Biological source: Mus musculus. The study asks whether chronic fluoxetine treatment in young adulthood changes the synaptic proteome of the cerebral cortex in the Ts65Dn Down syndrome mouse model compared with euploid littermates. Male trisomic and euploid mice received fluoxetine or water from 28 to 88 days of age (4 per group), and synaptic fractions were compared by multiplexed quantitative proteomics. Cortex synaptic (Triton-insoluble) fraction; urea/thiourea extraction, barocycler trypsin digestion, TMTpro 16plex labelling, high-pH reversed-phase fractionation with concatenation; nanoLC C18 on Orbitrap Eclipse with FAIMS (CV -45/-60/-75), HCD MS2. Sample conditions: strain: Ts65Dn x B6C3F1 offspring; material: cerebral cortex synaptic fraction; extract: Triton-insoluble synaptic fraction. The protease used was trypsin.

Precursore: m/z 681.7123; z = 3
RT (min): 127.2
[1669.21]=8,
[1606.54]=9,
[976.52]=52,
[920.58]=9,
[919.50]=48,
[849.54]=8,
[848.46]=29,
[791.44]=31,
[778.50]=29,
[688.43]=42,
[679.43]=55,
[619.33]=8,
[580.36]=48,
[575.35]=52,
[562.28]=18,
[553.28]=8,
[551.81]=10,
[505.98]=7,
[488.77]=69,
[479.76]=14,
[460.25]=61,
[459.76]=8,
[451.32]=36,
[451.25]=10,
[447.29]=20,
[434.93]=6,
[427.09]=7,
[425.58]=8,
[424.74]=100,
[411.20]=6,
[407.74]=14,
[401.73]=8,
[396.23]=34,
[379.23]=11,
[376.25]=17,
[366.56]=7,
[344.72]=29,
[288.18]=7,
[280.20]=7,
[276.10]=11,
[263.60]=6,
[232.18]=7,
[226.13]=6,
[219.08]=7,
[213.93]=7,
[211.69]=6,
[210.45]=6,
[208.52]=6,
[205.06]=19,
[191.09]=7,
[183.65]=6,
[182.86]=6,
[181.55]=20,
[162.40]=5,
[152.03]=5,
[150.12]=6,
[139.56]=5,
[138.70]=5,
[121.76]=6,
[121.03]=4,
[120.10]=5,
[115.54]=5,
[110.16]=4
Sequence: [TMTpro]-AAQLCGAGM[Oxidation]AAVVEK[TMTpro] (confident, 99%)
Mods: a TMTpro tag on the N-terminus, oxidation on M9 and a TMTpro tag on K15
Formula: C75[13C]14H153N19[15N]4O26S2
Calculated mass: 2042.1150 Da
Precursor error: +0.1 ppm
Matched intensity: 46%
Backbone bonds with an ion: 14 of 14
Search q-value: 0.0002
Source protein: Hexokinase-1 (Hk1, P17710)
Peak annotations: 191.09 internal M[Oxidation]A-CO, 205.06 internal GM[Oxidation], 219.08 internal M[Oxidation]A, 276.10 internal AGM[Oxidation], 376.25 b1, 447.29 b2, 451.32 y1, 575.35 b3, 580.36 y2, 679.43 y3, 688.43 b4, 778.50 y4, 791.44 b5, 848.46 b6, 849.54 y5, 919.50 b7, 920.58 y6, 976.52 b8